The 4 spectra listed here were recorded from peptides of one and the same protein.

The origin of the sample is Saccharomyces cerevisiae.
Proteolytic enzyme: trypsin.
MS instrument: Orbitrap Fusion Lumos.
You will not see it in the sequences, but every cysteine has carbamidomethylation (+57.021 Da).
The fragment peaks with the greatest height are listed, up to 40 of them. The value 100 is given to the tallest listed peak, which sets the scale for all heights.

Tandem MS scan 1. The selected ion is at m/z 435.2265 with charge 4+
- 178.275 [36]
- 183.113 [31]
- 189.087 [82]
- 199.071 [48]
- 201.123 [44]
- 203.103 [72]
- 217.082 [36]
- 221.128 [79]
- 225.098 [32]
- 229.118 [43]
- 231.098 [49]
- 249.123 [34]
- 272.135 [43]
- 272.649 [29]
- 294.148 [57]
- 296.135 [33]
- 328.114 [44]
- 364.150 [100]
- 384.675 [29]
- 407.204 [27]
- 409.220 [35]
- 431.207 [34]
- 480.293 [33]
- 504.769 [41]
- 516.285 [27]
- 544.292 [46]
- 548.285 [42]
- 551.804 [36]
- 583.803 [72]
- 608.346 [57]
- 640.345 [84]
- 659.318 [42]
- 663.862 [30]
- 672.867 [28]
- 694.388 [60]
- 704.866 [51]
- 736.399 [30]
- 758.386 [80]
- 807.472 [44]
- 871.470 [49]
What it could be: {"IDTELASHIVDLHM(+15.99)K": 0.99}
Peaks accounted for:
  640.345 y11(2+)
  758.386 y6
  583.803 y10(2+)
  694.388 y6-CH4SO
  294.148 y2
  608.346 y11-CH4SO(2+)
  704.866 y12(2+)
  871.470 y7
  544.292 y4
  201.123 a2
  807.472 y7-CH4SO
  229.118 b2
  659.318 y5
  548.285 y9(2+)
  504.769 y8(2+)
  551.804 y10-CH4SO(2+)
  409.220 int. LASH
  431.207 y3
  296.135 int. ASH
  480.293 y4-CH4SO
  272.649 y4(2+)
  672.867 y12-CH4SO(2+)
  516.285 y9-CH4SO(2+)

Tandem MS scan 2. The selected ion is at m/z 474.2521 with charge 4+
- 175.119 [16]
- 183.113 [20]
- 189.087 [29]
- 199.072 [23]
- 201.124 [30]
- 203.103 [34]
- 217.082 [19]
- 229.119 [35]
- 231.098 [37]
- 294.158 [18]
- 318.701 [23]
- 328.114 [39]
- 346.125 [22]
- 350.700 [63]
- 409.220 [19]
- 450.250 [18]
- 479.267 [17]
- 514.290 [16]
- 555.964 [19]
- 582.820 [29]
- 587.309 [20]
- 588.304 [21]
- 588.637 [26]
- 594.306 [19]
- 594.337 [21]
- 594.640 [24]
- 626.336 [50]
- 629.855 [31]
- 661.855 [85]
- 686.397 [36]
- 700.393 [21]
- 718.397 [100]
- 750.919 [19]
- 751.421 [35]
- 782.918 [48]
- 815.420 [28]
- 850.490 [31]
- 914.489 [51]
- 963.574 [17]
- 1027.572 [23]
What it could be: {"IDTELASHIVDLHM(+15.99)KR": 0.99}
Peaks accounted for:
  718.397 y12(2+)
  661.855 y11(2+)
  350.700 y5(2+)
  914.489 y7
  626.336 y10(2+)
  782.918 y13(2+)
  328.114 int. DTE-H2O
  231.098 int. TE
  686.397 y12-CH4SO(2+)
  229.119 b2
  751.421 y6-CH4SO
  203.103 int. TE-CO
  850.490 y7-CH4SO
  629.855 y11-CH4SO(2+)
  201.124 a2
  582.820 y9(2+)
  189.087 int. DT-CO
  815.420 y6
  594.640 y15(3+)+i
  1027.572 y8
  318.701 y5-CH4SO(2+)
  199.072 int. DT-H2O
  346.125 int. DTE
  594.337 y10-CH4SO(2+)
  700.393 y5
  587.309 y4
  409.220 int. LASH
  594.306 y15(3+)
  217.082 int. DT
  555.964 y14(3+)
  750.919 y13-CH4SO(2+)
  294.158 y4(2+)
  450.250 y3
  479.267 y12(3+)
  963.574 y8-CH4SO
  514.290 y8(2+)
  175.119 y1

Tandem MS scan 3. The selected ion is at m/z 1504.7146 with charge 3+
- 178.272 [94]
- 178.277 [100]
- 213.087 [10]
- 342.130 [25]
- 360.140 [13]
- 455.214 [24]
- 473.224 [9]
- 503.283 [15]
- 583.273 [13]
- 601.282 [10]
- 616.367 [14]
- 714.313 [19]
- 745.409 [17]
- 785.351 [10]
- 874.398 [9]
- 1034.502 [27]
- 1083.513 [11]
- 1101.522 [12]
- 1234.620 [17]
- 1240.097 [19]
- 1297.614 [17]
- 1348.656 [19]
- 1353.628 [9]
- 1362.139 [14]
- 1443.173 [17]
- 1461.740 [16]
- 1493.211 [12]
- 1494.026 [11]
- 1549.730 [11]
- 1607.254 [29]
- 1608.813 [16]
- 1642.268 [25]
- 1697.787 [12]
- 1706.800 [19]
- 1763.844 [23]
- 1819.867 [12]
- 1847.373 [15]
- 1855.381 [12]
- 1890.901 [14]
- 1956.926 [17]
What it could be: {"ETELQMAANLQANNVYQDNERDQEVFLNSLSSDEINELK": 0.99}
Peaks accounted for:
  1034.502 y9
  342.130 b3-H2O
  1642.268 y28(2+)
  455.214 b4-H2O
  1240.097 y21(2+)
  714.313 b6-H2O
  1348.656 y12
  1234.620 y11
  1443.173 y24(2+)
  1297.614 y22(2+)
  745.409 y6
  1608.813 y14
  1461.740 y13
  503.283 y4
  616.367 y5
  1890.901 y33(2+)
  583.273 b5-H2O
  360.140 b3
  1855.381 y32(2+)
  1697.787 y29-NH3(2+)
  1101.522 b10
  1819.867 y31(2+)
  1083.513 b10-H2O
  1549.730 y26(2+)
  785.351 b7-H2O
  601.282 b5
  213.087 b2-H2O
  473.224 b4
  874.398 b8

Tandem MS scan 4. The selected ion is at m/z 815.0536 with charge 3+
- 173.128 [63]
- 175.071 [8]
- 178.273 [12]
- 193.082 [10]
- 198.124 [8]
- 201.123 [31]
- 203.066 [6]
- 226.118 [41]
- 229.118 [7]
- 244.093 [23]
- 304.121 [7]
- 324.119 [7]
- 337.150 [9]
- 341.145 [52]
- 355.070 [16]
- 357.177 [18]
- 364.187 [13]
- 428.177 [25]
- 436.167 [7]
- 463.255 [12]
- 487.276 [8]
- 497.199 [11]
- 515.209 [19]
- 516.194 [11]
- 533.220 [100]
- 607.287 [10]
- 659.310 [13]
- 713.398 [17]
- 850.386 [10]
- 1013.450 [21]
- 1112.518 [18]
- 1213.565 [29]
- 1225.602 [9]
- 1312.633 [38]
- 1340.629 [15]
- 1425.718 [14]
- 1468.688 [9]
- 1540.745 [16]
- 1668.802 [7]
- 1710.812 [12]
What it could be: {"TVYVIHPNCEVLDQLEPQDSS": 0.99}
Peaks accounted for:
  533.220 y5
  173.128 a2
  341.145 int. PQD
  226.118 int. PQ
  1312.633 b11
  201.123 b2
  1213.565 b10
  428.177 int. PQDS
  244.093 int. DQ
  515.209 y5-H2O
  357.177 int. LDQ
  713.398 b6
  1540.745 b13
  1425.718 b12
  364.187 b3
  463.255 b4
  516.194 y5-NH3
  607.287 b10(2+)
  193.082 y2
  198.124 int. PQ-CO
  175.071 y2-H2O
  1668.802 b14
  436.167 y4
  229.118 int. EV
  203.066 int. DS

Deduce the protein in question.
DNA replication licensing factor MCM6 (MCM6, P53091).

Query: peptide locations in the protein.
ETELQMAANLQANNVYQDNERDQEVFLNSLSSDEINELK (479-517), IDTELASHIVDLHMK (723-737), IDTELASHIVDLHMKR (723-738), TVYVIHPNCEVLDQLEPQDSS (997-1017).

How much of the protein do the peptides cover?
The protein has 1017 residues and they cover 76 of them (7%).